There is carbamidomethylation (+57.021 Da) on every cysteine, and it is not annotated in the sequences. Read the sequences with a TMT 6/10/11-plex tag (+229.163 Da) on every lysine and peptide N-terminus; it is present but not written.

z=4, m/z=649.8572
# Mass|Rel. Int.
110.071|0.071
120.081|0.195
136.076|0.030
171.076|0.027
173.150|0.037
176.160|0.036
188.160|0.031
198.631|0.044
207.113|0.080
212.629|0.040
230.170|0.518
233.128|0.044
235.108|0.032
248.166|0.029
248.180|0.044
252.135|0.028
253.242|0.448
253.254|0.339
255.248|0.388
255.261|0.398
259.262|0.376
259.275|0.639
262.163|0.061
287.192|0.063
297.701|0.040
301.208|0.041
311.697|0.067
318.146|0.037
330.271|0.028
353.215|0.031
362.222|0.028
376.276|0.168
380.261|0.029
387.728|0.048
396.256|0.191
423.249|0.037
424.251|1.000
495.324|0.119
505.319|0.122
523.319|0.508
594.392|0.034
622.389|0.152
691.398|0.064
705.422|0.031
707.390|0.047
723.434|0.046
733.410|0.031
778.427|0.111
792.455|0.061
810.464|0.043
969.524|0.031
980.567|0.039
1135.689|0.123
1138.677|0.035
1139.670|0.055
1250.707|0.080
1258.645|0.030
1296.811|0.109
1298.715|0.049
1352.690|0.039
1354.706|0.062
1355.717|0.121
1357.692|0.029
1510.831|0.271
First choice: GHVVTSFEPYDKSWEK
Confidence: 0.99
Next best: none found
PTMs: only the fixed ones | Chemical formula: C112[13C]12H185N24[15N]3O33 | Calculated mass: 2595.3942 Da | Precursor mass error: +2.1 ppm | Bonds covered: 14 of 15 | Neutral mass: 2595.400 Da | Order taken from the database: F7-E8
Fragment annotation: 424.25 -> b2; 230.17 -> cleaved tag; 523.32 -> b3; 1510.83 -> y8; 120.08 -> imm. F; 396.26 -> a2; 376.28 -> y1; 622.39 -> b4; 1135.69 -> y5; 505.32 -> y2; 495.32 -> a3; 778.43 -> y4; 1250.71 -> y6; 207.11 -> int. SF-CO; 110.07 -> imm. H; 311.70 -> b4²⁺; 691.40 -> y3; 287.19 -> b1; 262.16 -> b3²⁺; 792.46 -> b6-H2O; 707.39 -> y7²⁺; 723.43 -> b5; 810.46 -> b6; 212.63 -> b2²⁺; 594.39 -> a4; 235.11 -> int. SF; 353.22 -> b5-H2O²⁺; 705.42 -> b5-H2O; 733.41 -> int. PYDK; 136.08 -> imm. Y; 362.22 -> b5²⁺

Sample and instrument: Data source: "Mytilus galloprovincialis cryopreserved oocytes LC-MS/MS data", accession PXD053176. Taxon: Mytilus galloprovincialis. Sample conditions: material: oocytes; multiplexed conditions: seawater control, DMSO 1.5 M, ethylene glycol 1.5 M, each cryoprotectant with flash freezing or monitored slow freezing; fraction: 6. Digestion was done with trypsin. The measurements were made on LTQ Orbitrap Elite.